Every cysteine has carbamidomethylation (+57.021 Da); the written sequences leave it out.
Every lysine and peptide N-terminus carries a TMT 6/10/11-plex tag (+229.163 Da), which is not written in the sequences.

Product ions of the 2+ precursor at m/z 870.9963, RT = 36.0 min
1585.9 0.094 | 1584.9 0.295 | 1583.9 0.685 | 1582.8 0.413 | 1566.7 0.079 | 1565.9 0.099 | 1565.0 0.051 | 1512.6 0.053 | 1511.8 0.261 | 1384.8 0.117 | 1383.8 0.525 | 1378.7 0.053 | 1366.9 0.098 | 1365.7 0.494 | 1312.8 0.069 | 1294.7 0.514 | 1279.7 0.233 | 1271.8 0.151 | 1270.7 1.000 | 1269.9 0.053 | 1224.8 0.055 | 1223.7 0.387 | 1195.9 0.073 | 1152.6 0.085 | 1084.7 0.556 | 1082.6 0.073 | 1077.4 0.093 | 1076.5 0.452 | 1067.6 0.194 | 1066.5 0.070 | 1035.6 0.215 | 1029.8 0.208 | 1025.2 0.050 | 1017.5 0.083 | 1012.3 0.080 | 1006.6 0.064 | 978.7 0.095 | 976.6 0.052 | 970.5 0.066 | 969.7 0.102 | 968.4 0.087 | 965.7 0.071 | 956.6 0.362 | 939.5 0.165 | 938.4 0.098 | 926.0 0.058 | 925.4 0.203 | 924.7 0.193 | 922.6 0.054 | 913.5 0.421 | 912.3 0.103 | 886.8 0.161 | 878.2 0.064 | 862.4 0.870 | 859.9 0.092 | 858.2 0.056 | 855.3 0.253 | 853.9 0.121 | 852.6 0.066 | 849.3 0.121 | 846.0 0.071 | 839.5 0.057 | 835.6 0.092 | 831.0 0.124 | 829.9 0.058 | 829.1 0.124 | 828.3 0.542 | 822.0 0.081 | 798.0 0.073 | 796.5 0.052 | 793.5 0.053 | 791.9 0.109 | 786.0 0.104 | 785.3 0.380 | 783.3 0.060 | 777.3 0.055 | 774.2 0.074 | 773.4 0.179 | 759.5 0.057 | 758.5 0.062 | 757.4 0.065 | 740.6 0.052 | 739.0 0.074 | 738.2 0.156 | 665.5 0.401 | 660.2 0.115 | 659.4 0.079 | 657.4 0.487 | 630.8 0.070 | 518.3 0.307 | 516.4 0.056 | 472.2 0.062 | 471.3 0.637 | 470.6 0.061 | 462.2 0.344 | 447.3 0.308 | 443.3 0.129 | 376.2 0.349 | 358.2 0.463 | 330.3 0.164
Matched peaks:
376.2: y1
447.3: y2
518.3: y3
665.5: y4
828.3: y5
956.6: y6
1084.7: y7
1270.7: y8
1383.8: y9
358.2: b1
471.3: b2
657.4: b3
785.3: b4
913.5: b5
1076.5: b6
1223.7: b7
1294.7: b8
1365.7: b9
939.5: y6-NH3
1067.6: y7-NH3
330.3: a1
443.3: a2
757.4: a4
862.4: p-H2O^2
472.2: b2 isotope
829.1: y5 isotope
1077.4: b6 isotope
1224.8: b7 isotope
1271.8: y8 isotope
1366.9: b9 isotope
1384.8: y9 isotope
ID: QIWQQYFAAK
Confidence: 99%
Molecular formula: C78[13C]8H127N17[15N]2O19
Bonds covered: 9 of 9
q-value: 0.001
Protein's organism: Homo sapiens
Measured neutral mass: 1739.978 Da

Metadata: Species: Homo sapiens. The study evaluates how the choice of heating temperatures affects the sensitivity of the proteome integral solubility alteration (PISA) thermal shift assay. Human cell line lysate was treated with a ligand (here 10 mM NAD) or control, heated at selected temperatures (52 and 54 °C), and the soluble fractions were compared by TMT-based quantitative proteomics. The sample: material: cell line lysate. The digestion used trypsin. Instrument: Orbitrap Fusion, CID. Fragment tolerance: 0.5 m/z.